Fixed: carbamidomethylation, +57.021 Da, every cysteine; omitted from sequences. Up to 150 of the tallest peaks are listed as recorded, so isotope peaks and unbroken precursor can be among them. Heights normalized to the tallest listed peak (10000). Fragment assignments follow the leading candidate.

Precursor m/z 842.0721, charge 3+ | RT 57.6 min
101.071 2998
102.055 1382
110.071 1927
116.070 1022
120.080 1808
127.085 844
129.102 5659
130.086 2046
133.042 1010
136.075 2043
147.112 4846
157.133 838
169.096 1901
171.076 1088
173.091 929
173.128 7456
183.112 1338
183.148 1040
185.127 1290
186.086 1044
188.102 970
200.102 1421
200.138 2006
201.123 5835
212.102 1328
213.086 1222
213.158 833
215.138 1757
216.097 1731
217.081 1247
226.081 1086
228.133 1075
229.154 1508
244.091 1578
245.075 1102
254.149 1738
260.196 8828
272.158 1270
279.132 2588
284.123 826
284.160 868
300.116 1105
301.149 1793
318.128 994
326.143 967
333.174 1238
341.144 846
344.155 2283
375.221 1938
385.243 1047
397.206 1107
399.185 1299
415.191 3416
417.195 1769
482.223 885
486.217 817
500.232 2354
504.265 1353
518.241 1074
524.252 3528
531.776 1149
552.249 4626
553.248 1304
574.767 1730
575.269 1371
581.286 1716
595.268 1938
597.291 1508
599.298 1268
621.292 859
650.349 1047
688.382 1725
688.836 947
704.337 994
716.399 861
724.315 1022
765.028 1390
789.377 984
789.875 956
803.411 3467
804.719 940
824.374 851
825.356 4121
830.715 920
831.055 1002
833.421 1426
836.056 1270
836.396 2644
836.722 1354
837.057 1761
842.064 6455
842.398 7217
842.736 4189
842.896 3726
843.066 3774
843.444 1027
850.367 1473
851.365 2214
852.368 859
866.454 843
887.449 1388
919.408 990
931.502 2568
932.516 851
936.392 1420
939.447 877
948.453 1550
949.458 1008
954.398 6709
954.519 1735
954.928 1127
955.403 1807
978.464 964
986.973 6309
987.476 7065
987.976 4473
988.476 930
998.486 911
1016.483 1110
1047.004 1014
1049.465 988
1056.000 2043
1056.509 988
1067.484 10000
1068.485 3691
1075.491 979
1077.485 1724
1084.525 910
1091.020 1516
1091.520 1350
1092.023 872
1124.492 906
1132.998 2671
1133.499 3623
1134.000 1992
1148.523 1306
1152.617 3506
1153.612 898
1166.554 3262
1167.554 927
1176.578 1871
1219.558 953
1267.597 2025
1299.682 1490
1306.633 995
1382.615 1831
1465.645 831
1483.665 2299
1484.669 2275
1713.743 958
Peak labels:
y1 +K	147.11
y2 +L	260.20
y3 +D	375.22
y4 +E	504.27
y6 +AI	688.38
y7 +D	803.41
y8 +K	931.50
y9 2+ +M	531.78
y10 +N	1176.58
y12 2+ +AE	688.84
y18 2+	986.97
y20 2+ +AH	1091.02
b2 +NT	216.10
b3 +Q	344.16
b4 +A	415.19
b5 +H	552.25
b8 +PAI	833.42
b9 +D	948.45
b10 +E	1077.49
b11 +A	1148.52
b11 2+	574.77
b12 +A	1219.56
b20 2+	1075.49
b21 2+ +D	1133.00
y1-H2O	129.10
y1-NH3	130.09
y18-NH3 2+	978.46
b3-H2O	326.14
b21-NH3 2+	1124.49
a2	188.10
a5	524.25
precursor-H2O 3+	836.06
precursor-NH3 3+	836.40
precursor 3+	842.06
int TQA	301.15
int PAID	397.21
imm Q	101.07
imm E	102.06
imm H	110.07
b5 isotope	553.25
b11 2+ isotope	575.27
precursor 3+ isotope	842.40
precursor 3+ 2nd isotope	842.74
precursor 3+ 3rd isotope	843.07
b9 isotope	949.46
y18 2+ isotope	987.48
y18 2+ 2nd isotope	987.98
y18 2+ 3rd isotope	988.48
y20 2+ isotope	1091.52
y20 2+ 2nd isotope	1092.02
b21 2+ isotope	1133.50
b21 2+ 2nd isotope	1134.00
Possible sequences: {"NTQAHPAIDEAAENMKDAIEDLK": "99%"}
Formula: C105H170N30O40S
Monoisotopic mass: 2523.1911 Da
Mass error: +1.3 ppm
Backbone bonds with an ion: 18 of 22
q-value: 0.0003
Neutral mass: 2523.194 Da

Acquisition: The sample under study is from Actinia fragacea. Sample conditions: extract: SDT buffer protein extract, trypsin digest. Peptides were produced with trypsin as the protease. Data were collected on Q Exactive HF.